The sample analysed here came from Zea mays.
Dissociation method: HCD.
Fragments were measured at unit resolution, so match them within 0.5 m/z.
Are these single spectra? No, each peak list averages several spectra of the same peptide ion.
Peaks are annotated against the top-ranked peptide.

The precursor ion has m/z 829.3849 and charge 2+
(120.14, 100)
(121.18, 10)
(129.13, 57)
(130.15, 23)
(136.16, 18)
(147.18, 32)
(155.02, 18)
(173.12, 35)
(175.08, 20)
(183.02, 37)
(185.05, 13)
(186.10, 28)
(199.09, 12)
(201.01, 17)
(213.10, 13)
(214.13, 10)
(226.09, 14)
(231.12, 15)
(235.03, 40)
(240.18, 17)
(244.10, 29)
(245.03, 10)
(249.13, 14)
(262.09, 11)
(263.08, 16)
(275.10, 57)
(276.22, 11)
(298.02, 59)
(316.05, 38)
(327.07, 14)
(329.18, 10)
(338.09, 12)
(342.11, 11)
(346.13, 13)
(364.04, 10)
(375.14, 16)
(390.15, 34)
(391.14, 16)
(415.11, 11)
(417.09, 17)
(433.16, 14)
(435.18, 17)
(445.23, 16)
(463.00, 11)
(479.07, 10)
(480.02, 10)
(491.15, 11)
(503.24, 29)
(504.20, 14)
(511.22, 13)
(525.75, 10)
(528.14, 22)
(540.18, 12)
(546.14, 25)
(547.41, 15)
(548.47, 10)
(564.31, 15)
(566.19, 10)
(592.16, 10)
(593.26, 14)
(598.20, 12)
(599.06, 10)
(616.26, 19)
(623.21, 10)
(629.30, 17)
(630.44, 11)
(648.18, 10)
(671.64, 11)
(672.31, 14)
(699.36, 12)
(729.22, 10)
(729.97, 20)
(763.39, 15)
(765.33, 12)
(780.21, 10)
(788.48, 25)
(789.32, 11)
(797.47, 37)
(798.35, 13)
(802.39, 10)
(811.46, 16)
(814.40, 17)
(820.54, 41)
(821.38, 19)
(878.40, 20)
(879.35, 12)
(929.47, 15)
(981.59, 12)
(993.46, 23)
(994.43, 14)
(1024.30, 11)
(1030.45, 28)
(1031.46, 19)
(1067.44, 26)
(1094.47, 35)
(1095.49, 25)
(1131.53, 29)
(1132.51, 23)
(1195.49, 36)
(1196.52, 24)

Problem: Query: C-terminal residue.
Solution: Lysine, written K.

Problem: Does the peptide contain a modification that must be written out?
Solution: Yes, namely oxidation on M9.

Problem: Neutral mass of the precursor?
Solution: The neutral mass is 1656.755 Da, from (m/z − 1.00728) × 2.

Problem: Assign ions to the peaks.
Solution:
  147.18 y1 +K
  275.10 y2 +K
  390.15 y3 +D
  503.24 y4 +L
  616.26 y5 +I
  763.39 y6 +M[Oxidation]
  878.40 y7 +D
  993.46 y8 +D
  1094.47 y9 +T
  1195.49 y10 +T
  201.01 b2 +EA
  316.05 b3 +D
  463.00 b4 +F
  780.21 b7 +TTD
  129.13 y1-18
  183.02 b2-18
  298.02 b3-18
  546.14 b5-18
  1024.30 b9-18
  173.12 a2
  435.18 a4
  820.54 precursor-18^2+
  120.14 F immonium
  879.35 y7 iso1
  994.43 y8 iso1
  1095.49 y9 iso1
  1196.52 y10 iso1

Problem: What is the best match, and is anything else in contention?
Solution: EADFTTDDM[Oxidation]ILDKK, probability 99%

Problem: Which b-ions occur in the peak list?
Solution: b2, b3, b4 and b7.

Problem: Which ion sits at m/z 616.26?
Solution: The signal at m/z 616.26 is annotated y5: the last 5 residues (ILDKK), charge 1+.

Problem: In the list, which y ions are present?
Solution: y1, y2, y3, y4, y5, y6, y7, y8, y9 and y10.

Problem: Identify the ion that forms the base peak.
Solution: The peak at m/z 120.14 is assigned to F immonium, which represents the immonium ion of phenylalanine.